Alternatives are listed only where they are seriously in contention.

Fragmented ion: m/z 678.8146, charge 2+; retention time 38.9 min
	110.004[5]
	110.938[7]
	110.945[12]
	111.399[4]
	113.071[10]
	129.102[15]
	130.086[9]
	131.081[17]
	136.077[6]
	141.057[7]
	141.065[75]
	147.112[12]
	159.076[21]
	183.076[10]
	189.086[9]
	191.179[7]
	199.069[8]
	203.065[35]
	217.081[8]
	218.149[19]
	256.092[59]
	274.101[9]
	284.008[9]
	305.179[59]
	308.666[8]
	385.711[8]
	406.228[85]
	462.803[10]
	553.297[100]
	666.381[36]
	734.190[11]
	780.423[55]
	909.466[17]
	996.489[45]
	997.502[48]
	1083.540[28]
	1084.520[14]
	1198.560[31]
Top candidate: GTDSSENIFTSAK - high, 99%
Explained intensity: 81%; Cleavages seen: 11 of 12; Source protein: Intraflagellar transport-associated protein (IFTAP, Q86VG3); Location: 56-68
Peak annotations:
| m/z | ion |
|---|---|
| 553.297 | y5 |
| 406.228 | y4 |
| 141.065 | b2-H2O |
| 256.092 | b3-H2O |
| 305.179 | y3 |
| 780.423 | y7 |
| 996.489 | y9 |
| 666.381 | y6 |
| 203.065 | internal DS |
| 1198.560 | y11 |
| 1083.540 | y10 |
| 159.076 | b2 |
| 218.149 | y2 |
| 131.081 | a2 |
| 909.466 | y8 |
| 129.102 | y1-H2O |
| 147.112 | y1 |
| 274.101 | b3 |
| 130.086 | y1-NH3 |
| 189.086 | internal TS |
| 199.069 | internal TD-H2O |
| 217.081 | internal TD |

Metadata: The sample is from Homo sapiens. Fragment ions were generated by HCD.